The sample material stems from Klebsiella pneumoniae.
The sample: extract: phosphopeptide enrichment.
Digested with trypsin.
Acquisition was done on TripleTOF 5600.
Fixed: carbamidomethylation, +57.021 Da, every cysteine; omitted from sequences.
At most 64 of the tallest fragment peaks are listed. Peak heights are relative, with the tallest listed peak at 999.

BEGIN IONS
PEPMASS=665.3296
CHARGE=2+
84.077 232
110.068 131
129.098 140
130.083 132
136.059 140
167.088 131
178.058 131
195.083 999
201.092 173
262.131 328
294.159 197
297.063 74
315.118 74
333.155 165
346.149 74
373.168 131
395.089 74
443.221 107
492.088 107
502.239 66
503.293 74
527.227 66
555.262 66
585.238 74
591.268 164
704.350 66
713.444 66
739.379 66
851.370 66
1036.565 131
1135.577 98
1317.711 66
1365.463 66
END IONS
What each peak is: 294.159 is b3+, 373.168 is y3-H2O+, 555.262 is b5+, 591.268 is y5+, 704.350 is y6+, 739.379 is b7+, 1135.577 is y10+
Call: GHVFNALAEEDK (good)
Mods: none | Chemical formula: C58H88N16O20 | Precursor error: +6.4 ppm | Backbone bonds with an ion: 5 of 11 | Neutral mass: 1328.645 Da | Stretches of unproven order: G1-H2, F4-N5, A8-K12